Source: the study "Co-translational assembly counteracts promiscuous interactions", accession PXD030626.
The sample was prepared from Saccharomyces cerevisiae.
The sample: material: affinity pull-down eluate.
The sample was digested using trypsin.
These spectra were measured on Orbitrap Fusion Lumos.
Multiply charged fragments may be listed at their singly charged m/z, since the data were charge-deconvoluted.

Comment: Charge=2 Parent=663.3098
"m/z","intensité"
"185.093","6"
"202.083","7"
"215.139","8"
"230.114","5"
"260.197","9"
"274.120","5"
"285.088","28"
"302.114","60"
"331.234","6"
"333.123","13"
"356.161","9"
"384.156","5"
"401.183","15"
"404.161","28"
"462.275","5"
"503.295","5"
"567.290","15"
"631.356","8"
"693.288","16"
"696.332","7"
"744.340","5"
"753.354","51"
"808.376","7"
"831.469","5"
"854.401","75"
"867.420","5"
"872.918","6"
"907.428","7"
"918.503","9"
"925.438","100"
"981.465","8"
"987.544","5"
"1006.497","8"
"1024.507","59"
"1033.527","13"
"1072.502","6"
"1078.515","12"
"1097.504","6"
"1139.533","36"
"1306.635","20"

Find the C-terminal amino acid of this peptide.
R, arginine.

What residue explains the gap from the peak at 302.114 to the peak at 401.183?
The spacing of 99.069 matches valine (V), whose residue mass is 99.068.

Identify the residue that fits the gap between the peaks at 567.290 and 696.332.
The difference is 129.042, which corresponds to glutamate (E), residue mass 129.043.

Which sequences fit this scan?
- WDVATGETYQR (99%)

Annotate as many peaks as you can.
567.290 → y4
696.332 → y5
753.354 → y6
854.401 → y7
925.438 → y8
1024.507 → y9
1139.533 → y10
302.114 → b2
401.183 → b3
907.428 → y8-H2O
1006.497 → y9-H2O
274.120 → a2
230.114 → internal ATG

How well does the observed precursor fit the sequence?
Theoretical m/z = 663.3097, thus error = +0.2 ppm.

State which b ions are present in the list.
b2 and b3.

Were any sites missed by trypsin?
No missed cleavages.